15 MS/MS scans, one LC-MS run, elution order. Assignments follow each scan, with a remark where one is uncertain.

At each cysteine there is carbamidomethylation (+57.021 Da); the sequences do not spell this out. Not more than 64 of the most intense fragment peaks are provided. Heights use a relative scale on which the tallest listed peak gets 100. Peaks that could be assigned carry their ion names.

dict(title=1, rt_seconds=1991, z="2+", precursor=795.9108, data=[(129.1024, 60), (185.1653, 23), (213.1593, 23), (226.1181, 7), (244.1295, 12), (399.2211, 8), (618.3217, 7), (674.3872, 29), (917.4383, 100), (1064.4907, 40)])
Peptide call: unknown

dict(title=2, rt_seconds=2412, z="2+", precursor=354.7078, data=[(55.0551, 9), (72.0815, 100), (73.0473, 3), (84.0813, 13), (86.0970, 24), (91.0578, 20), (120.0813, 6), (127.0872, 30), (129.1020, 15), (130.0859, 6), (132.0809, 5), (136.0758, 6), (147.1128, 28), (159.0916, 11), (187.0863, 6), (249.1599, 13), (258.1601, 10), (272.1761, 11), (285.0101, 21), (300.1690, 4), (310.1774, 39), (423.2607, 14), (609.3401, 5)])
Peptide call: no reliable match

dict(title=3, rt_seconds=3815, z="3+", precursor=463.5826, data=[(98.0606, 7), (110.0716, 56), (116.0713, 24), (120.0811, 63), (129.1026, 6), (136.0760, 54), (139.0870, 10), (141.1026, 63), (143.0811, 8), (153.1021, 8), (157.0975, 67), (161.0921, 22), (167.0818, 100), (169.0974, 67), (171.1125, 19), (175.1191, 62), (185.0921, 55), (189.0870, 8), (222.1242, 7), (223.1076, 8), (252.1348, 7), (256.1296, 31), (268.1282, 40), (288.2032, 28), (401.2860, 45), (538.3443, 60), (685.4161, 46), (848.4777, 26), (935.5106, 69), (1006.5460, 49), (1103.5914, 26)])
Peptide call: no peptide assigned

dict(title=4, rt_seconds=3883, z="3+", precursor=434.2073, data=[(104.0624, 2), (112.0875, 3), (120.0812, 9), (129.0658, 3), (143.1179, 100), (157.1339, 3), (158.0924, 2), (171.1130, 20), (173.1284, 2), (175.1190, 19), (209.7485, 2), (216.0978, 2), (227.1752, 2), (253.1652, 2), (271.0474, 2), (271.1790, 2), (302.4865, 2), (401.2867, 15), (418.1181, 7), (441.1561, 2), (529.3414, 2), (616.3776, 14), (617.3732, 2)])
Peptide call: none found

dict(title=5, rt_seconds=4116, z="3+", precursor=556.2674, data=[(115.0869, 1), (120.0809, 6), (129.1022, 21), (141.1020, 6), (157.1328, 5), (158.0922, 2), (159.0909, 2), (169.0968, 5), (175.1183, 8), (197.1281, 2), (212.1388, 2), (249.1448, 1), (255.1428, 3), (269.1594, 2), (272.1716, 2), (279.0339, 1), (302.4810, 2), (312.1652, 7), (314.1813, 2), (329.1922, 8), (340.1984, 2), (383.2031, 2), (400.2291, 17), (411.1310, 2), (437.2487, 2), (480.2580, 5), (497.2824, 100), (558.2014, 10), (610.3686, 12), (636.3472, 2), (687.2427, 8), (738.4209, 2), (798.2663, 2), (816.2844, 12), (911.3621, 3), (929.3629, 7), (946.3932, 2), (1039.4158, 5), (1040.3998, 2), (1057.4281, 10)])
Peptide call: no reliable match

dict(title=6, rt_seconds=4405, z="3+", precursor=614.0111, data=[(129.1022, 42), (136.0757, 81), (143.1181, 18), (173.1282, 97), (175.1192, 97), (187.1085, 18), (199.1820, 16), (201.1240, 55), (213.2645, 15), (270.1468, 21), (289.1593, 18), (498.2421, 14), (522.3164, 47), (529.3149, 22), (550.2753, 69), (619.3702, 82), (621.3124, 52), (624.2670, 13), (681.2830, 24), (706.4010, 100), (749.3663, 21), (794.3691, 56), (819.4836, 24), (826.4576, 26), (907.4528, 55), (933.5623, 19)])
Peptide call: unidentified

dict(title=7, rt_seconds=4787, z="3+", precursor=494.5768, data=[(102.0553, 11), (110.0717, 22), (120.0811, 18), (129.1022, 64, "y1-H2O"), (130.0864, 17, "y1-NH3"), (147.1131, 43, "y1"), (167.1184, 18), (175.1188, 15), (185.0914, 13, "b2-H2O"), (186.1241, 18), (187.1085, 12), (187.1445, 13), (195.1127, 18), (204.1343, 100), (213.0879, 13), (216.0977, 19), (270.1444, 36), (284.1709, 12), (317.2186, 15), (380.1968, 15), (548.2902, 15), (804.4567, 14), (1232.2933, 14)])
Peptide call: TTLGADADGTLTAM(+15.99)K 60%; alternatively another sequence or form 40%

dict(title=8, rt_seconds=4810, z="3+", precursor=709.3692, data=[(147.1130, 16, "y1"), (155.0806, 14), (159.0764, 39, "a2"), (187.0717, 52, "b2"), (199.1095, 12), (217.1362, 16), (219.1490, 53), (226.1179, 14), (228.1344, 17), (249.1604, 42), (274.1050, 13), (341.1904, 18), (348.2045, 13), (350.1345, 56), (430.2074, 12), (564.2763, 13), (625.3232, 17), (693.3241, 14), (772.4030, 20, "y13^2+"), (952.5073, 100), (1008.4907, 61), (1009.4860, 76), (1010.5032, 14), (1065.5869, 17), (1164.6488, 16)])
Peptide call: DAADPLEAKAKQHDLNYVK 60%; alternatively another sequence or form 40%

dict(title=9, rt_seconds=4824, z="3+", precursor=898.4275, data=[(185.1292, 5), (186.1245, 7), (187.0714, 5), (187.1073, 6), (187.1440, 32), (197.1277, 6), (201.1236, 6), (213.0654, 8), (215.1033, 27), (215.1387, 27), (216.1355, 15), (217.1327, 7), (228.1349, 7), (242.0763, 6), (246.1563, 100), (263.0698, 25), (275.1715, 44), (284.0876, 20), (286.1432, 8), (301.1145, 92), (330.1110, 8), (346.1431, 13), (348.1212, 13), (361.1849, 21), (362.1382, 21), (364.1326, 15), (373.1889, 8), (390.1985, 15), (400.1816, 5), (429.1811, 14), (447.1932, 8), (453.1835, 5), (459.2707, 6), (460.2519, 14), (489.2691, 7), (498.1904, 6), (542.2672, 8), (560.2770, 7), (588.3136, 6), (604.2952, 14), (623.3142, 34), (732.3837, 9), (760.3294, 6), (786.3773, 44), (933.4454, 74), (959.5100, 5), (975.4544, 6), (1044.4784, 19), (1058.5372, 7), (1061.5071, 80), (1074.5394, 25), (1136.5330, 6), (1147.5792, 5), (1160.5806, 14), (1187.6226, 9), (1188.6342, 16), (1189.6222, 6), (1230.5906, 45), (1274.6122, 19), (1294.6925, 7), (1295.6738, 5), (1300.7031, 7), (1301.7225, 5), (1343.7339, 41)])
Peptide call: no confident match
Seems to contain ions of: NGEVDM(+15.99)VETGSQELIDQVKDVDGAK (3+, m/z 898.09): y3 275.1715, b3 301.1145, y4 390.1985, b4 400.1816, y5 489.2691, y6 604.2952, y7 732.3837, y9 959.5100, y10 1074.5394, y11 1187.6226, y12 1300.7031

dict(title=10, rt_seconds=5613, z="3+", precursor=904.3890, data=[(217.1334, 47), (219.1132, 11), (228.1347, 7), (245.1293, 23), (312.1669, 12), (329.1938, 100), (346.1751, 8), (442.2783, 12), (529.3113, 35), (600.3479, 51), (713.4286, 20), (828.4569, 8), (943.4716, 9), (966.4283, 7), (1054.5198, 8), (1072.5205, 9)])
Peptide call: unknown

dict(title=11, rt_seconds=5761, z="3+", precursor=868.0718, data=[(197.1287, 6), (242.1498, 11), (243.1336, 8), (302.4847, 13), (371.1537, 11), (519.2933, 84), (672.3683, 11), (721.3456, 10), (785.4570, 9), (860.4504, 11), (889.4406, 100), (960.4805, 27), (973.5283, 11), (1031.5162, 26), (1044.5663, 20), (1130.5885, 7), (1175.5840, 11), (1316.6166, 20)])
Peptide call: unassigned
Seems to contain ions of: RESTVVLTSGDGGGLMAIADLESAVR (3+, m/z 868.78): b6 672.3683, b7 785.4570, y8 860.4504, b9 973.5283, y10 1044.5663

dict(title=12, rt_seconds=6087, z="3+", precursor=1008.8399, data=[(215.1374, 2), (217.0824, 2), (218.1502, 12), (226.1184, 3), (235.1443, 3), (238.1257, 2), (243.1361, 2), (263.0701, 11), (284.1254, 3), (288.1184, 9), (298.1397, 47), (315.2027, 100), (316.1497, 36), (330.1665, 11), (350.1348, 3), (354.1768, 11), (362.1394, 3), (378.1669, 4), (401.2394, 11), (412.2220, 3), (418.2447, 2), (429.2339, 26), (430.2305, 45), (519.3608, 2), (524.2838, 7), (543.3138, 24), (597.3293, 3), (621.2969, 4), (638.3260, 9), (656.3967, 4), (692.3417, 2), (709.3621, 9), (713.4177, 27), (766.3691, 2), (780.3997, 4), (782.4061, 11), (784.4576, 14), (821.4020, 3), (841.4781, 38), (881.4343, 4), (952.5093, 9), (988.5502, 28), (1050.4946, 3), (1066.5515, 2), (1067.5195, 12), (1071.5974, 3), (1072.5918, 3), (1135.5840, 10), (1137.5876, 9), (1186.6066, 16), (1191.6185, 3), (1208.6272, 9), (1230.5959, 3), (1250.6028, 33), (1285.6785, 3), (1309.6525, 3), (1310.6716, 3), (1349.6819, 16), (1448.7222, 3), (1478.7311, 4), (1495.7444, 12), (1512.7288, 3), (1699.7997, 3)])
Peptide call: unknown

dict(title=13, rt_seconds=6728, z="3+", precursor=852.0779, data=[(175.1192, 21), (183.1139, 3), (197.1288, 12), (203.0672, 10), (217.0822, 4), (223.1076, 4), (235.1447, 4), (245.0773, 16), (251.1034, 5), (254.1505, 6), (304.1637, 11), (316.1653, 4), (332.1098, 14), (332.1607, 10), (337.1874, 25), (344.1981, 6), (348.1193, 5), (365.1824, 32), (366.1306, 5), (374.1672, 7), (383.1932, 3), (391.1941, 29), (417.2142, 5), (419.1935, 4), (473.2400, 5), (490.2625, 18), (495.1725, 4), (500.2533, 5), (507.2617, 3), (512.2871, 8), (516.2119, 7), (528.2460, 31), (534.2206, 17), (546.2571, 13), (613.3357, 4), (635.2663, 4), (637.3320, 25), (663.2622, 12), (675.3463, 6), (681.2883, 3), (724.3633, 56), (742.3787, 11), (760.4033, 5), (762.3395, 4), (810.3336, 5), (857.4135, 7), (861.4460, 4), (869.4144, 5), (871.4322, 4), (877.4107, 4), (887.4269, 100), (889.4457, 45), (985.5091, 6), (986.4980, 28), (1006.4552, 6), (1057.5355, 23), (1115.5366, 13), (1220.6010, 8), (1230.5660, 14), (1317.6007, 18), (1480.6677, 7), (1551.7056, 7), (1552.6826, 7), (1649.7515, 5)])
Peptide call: none found

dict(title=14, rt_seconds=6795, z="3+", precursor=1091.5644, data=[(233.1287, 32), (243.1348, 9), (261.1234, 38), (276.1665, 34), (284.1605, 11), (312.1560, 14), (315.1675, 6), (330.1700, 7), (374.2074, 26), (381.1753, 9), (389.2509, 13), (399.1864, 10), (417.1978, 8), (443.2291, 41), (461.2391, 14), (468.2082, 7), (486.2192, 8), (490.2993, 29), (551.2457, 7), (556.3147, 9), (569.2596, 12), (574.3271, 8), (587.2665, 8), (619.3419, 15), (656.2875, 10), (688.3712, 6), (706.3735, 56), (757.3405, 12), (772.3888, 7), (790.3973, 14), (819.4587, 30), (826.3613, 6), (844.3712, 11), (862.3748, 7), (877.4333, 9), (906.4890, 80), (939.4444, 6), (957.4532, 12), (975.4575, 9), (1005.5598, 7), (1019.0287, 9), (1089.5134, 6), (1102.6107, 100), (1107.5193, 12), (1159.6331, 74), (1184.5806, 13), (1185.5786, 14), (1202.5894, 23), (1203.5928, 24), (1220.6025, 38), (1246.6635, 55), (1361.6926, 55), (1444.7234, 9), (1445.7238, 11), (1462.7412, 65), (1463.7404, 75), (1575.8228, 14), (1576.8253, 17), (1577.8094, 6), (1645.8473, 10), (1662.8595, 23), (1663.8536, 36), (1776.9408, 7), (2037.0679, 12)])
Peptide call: none found

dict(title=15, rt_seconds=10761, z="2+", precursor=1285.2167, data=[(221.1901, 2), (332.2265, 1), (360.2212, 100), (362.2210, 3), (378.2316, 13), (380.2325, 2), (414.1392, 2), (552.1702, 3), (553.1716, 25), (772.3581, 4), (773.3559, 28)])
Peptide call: not identified

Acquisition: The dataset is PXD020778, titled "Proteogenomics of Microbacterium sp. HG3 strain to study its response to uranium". Taxon: Microbacterium sp. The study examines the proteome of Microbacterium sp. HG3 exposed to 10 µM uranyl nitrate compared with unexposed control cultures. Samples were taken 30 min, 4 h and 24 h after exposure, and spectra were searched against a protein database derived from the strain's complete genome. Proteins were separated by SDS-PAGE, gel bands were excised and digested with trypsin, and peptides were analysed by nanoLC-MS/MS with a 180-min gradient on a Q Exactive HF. Sample conditions: strain: HG3. Proteins were cut into peptides with trypsin. For these measurements the instrument was Q Exactive HF.